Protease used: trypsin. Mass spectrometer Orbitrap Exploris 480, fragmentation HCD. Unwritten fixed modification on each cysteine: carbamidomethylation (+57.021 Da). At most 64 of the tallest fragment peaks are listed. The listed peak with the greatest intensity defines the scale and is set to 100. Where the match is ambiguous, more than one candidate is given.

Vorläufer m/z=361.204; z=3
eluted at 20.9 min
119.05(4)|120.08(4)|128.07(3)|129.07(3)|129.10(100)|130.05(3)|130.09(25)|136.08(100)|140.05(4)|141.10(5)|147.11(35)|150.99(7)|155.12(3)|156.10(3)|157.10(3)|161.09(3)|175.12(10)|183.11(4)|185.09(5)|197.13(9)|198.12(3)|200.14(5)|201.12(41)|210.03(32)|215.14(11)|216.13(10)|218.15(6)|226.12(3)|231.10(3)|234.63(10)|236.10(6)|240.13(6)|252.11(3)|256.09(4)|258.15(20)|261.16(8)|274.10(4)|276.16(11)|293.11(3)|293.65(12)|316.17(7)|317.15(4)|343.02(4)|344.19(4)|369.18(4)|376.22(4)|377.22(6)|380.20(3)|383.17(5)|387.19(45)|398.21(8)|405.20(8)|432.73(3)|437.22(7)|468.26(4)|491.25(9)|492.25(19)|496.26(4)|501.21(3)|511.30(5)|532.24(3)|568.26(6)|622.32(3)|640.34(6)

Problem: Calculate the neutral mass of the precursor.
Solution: Neutral mass = 3 × (m/z − 1.00728) = 1080.590 Da.

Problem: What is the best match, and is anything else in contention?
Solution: AKEIELHNK
How sure: near certain, 99%

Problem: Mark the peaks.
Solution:
- y1-H2O, 129.10
- y1-NH3, 130.09
- y1, 147.11
- b2-NH3, 183.11
- b2, 200.14
- y2, 261.16
- y3, 398.21
- y7-H2O++, 432.73
- y4, 511.30
- y5-H2O, 622.32
- y5, 640.34